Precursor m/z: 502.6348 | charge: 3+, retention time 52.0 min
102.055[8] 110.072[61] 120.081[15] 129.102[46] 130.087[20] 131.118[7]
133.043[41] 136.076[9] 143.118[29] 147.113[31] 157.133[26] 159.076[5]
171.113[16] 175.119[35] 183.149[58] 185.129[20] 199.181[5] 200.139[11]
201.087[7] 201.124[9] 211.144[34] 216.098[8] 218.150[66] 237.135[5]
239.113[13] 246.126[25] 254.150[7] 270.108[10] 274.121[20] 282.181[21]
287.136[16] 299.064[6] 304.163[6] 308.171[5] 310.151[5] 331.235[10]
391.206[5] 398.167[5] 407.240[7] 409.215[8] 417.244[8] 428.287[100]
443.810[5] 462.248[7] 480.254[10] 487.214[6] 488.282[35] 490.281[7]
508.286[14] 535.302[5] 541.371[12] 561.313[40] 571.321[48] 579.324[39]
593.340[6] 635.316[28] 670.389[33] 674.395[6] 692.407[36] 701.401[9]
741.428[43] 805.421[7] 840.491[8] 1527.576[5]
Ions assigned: 147.113 y1 +K, 218.150 y2 +A, 331.235 y3 +I, 428.287 y4 +P, 541.371 y5 +I, 701.401 y6 +C[Carbamidomethyl], 171.113 b2 +VA, 407.240 b4 +VH, 508.286 b5 +T, 579.324 b6 +A, 692.407 b7 +I, 129.102 y1-H2O, 130.087 y1-NH3, 200.139 y2-H2O, 201.124 y2-NH3, 490.281 b5-H2O, 561.313 b6-H2O, 674.395 b7-H2O, 143.118 a2, 183.149 internal-IP-CO, 211.144 internal-IP, 237.135 internal-VH, 239.113 internal-HT, 246.126 internal-LC[Carbamidomethyl]-CO, 274.121 internal-LC[Carbamidomethyl], 282.181 internal-PIA, 308.171 internal-AVH, 310.151 internal-HTA, 110.072 Imm-H, 133.043 Imm-C(cam)
Candidates, best first:
1. VAVHTAILC[Carbamidomethyl]IPIAK: confident, 99%
Mods: carbamidomethylation on C9
Precursor mass error: +1.7 ppm
Bonds covered: 11 of 13
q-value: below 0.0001
Residues whose order the peaks leave open: V1-A2, V3-H4
Further peaks fit a co-eluting peptide: IAESAGAVAVM[Oxidation]ALER/3 at m/z 501.93, with 175.119 y1, 185.129 b2, 304.163 y2, 417.244 y3, 488.282 y4, 635.316 y5, 805.421 y7

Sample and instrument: Experimental condition: material: cell pellet. The digestion used trypsin. Source instrument: Q Exactive.